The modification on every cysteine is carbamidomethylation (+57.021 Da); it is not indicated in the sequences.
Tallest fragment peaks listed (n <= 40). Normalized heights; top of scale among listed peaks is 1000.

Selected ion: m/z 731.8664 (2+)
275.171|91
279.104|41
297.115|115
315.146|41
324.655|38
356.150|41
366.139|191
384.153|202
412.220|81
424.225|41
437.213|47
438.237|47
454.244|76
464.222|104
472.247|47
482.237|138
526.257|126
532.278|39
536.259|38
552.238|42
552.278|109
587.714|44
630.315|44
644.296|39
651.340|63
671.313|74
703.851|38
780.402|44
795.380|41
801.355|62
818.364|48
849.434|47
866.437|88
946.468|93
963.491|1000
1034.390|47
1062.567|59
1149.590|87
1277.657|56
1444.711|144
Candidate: QGQSVPSQVNYQK [99%]
Source protein: Fibrous sheath-interacting protein 2 (Fsip2, A2ARZ3); Species: Mus musculus; Neutral mass: 1461.718 Da; Order taken from the database: Q1-G2, S7-Q8, Q12-K13
Ions assigned: [(275.171, "y2"), (297.115, "b3-NH3"), (384.153, "b4-NH3"), (412.220, "internal QSVP"), (438.237, "y3"), (482.237, "b5-H2O"), (552.278, "y4"), (630.315, "y11-H2O 2+"), (651.340, "y5"), (866.437, "y7"), (946.468, "y8-NH3"), (963.491, "y8"), (1062.567, "y9"), (1149.590, "y10"), (1277.657, "y11")]

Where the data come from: Derived from Mus musculus. Conditions of this sample: material: sperm from caudal epididymis; time: 8 weeks old; multiplexed genotypes: Tmem232 knockout and wild type. The sample was digested using trypsin. Recorded on timsTOF Pro. Fragment m/z values are singly charged equivalents where a charge could be assigned, and as recorded otherwise.